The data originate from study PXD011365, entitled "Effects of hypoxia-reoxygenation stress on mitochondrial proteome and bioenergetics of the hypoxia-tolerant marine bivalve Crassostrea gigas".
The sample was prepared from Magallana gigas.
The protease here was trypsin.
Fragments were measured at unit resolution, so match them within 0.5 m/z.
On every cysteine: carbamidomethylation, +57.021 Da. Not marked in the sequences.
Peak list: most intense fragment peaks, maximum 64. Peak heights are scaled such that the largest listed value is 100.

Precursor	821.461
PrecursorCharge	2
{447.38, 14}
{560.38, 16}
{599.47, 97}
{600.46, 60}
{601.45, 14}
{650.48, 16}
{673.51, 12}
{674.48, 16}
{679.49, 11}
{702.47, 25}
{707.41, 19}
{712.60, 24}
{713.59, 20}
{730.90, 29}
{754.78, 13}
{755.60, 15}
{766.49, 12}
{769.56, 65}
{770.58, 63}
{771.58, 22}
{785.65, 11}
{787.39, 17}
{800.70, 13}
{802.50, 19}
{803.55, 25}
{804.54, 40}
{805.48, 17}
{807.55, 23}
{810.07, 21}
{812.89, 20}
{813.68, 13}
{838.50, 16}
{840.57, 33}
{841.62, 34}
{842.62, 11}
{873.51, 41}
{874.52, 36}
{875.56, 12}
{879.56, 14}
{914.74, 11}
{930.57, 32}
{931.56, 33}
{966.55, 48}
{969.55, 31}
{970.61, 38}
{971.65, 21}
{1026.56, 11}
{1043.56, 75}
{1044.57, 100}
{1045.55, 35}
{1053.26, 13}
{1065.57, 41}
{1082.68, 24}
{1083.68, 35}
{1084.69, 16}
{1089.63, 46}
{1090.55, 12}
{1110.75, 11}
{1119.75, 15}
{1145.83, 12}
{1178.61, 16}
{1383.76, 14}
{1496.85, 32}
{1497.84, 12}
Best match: MVESLLEAGLPEIIK
Confidence in the match: 99%
Mods: none
Cleavages seen: 7 of 14
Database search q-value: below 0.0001
Precursor neutral mass: 1640.907 Da
Order not shown by the fragments: M1-S4, P11-K15
Fragment assignments:
* 447.38 = b4
* 560.38 = b5
* 599.47 = y5
* 673.51 = b6
* 712.60 = y6
* 769.56 = y7
* 802.50 = b7
* 840.57 = y8
* 873.51 = b8
* 930.57 = b9
* 969.55 = y9
* 1043.56 = b10
* 1082.68 = y10